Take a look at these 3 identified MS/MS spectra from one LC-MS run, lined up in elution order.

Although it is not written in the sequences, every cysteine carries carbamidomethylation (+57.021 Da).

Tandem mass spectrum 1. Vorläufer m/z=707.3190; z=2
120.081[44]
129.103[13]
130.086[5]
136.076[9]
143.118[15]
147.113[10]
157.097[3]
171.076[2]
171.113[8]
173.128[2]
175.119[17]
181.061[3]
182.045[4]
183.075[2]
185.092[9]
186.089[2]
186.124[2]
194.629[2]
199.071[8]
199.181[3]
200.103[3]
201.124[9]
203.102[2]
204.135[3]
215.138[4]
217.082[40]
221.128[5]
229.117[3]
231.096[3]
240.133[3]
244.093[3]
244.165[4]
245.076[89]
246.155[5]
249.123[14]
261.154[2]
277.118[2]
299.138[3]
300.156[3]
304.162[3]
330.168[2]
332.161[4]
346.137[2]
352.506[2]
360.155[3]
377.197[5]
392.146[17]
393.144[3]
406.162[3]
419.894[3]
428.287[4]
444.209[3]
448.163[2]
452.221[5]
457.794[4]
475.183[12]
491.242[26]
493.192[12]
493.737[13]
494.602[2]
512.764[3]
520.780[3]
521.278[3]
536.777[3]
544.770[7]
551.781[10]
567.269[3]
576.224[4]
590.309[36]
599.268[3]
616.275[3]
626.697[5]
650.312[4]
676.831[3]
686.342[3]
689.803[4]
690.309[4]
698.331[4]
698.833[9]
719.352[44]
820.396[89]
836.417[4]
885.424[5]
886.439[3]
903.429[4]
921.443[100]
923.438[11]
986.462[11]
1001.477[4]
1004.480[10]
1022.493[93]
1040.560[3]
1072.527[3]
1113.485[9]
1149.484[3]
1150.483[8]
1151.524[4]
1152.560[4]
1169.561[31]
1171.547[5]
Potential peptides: {"DQ[Deamidated]FTTTEVNMAR": "99%"}
Modifications: deamidation on Q2 | Organism: Homo sapiens
Assigned peaks: y1 (175.119), y2 (246.155), y3 (377.197), y4 (491.242), y5 (590.309), y6 (719.352), y7 (820.396), y8 (921.443), y9 (1022.493), y10 (1169.561), b2 (245.076), b3 (392.146), b4 (493.192), y8-H2O (903.429), y8-H2O^2 (452.221), y9-H2O (1004.480), b4-H2O (475.183), b5-H2O (576.224), b10-H2O (1150.483), a2 (217.082), internal-TT-H2O (185.092), internal-EV-CO (201.124), internal-TT (203.102), internal-FT-CO (221.128), internal-EV (229.117), internal-TE (231.096), internal-FT (249.123), internal-Q[Deamidated]F (277.118), internal-TEV (330.168), internal-TEVN (444.209), F immonium (120.081)

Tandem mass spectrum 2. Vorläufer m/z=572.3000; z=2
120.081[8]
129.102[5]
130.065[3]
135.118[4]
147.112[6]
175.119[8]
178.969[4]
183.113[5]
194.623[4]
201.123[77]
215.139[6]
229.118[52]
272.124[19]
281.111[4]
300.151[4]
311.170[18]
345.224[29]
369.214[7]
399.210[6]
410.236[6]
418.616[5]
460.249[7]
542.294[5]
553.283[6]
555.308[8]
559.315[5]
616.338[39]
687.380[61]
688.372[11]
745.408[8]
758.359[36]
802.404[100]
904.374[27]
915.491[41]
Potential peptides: {"N[Deamidated]LIDAGVDGLR": "90%"}
Modifications: deamidation on N1 | Organism: Homo sapiens
Assigned peaks: y1 (175.119), y3 (345.224), y4 (460.249), y5 (559.315), y6 (616.338), y7 (687.380), y8 (802.404), y9 (915.491), b2 (229.118), y5-NH3 (542.294), a2 (201.123), internal-GVD (272.124)

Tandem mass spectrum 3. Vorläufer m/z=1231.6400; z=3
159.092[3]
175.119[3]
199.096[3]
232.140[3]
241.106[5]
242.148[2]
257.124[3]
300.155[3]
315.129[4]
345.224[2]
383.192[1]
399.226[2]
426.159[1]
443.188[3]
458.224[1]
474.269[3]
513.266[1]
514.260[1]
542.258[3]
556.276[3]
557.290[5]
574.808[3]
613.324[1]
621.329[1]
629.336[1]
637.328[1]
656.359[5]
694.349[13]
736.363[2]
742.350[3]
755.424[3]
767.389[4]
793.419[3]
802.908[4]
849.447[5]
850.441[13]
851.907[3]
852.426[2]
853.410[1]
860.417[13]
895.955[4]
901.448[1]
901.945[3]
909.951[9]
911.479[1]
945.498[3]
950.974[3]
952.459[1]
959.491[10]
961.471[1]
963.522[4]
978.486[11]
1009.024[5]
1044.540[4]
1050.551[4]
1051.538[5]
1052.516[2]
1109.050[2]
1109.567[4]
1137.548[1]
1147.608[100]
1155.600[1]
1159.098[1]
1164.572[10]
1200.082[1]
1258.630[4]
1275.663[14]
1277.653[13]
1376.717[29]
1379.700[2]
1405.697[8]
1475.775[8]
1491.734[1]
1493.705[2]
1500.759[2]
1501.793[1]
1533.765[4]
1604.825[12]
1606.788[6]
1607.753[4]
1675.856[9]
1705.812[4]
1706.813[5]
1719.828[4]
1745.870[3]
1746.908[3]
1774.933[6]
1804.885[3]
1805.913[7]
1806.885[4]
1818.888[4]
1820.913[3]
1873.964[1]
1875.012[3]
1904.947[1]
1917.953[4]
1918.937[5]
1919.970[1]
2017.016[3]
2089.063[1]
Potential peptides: {"LIHEQDLEWLQQADVVVAEVTQPSLGVGYELGR picked at isotope +1": "90%"}
Modifications: none | Organism: Homo sapiens
Assigned peaks: y1 (175.119), y2 (232.140), y3 (345.224), y4 (474.269), y5 (637.328), y6 (694.349), y7 (793.419), y8 (850.441), y9 (963.522), y10 (1050.551), y11 (1147.608), y12 (1275.663), y13 (1376.717), y14 (1475.775), y16 (1675.856), y17 (1774.933), b5 (621.329), b6 (736.363), b7 (849.447), b8 (978.486), b9 (1164.572), b10 (1277.653), b11 (1405.697), b12 (1533.765), b12^2 (767.389), b13 (1604.825), b13^2 (802.908), b14 (1719.828), b14^2 (860.417), b15 (1818.888), b15^2 (909.951), b16 (1917.953), b16^2 (959.491), b17 (2017.016), b17^2 (1009.024), b18^2 (1044.540), b19^2 (1109.050), y9-H2O (945.498), y12-NH3 (1258.630), y12-H2O^2 (629.336), b8-NH3 (961.471), b14-NH3^2 (851.907), b15-NH3^2 (901.448), b16-NH3^2 (950.974), internal-LQ (242.148), internal-QQ (257.124), internal-VAE (300.155), internal-QAD (315.129), internal-VVAE (399.226), internal-QQAD (443.188), internal-EVTQ (458.224), W immonium (159.092), b15-NH3^2 isotope (901.945)

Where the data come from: This sample is of Homo sapiens origin. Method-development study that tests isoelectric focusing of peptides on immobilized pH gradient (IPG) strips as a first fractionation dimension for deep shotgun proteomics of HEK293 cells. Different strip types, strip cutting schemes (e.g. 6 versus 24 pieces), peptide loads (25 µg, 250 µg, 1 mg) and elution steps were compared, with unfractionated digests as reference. Sample details: run type: fraction series; strain: HEK293; material: cells; fraction: 05. Digestion enzyme: trypsin. The experiment used HCD for fragmentation.